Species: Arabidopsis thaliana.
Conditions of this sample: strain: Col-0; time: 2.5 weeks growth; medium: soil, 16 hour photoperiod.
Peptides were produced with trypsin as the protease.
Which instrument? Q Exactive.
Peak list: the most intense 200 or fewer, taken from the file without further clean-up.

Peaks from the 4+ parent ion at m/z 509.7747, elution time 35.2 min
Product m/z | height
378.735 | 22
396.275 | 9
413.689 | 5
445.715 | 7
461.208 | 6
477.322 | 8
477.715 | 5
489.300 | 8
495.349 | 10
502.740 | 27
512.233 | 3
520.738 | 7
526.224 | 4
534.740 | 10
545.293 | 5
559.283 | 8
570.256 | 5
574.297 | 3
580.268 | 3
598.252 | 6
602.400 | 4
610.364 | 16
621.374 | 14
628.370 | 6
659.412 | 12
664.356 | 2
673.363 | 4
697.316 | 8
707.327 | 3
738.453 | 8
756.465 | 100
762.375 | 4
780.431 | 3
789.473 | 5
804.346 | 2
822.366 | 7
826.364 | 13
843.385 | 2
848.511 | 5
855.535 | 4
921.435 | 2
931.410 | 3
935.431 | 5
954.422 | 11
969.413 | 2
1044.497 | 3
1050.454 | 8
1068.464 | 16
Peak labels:
y6: 659.412
y7: 756.465
y7 2+: 378.735
y8: 855.535
b4: 461.208
b5: 574.297
b6: 673.363
b7: 826.364
b8: 954.422
b9: 1068.464
y7-H2O: 738.453
b9-H2O: 1050.454
Peptide: M[Oxidation]VDVLVEQNIVPGIKVDK + an aluminium ion in place of three protons (+23.958 Da) (site open)
Confidence in the match: fairly high, 90%
Observed mass: 2035.070 Da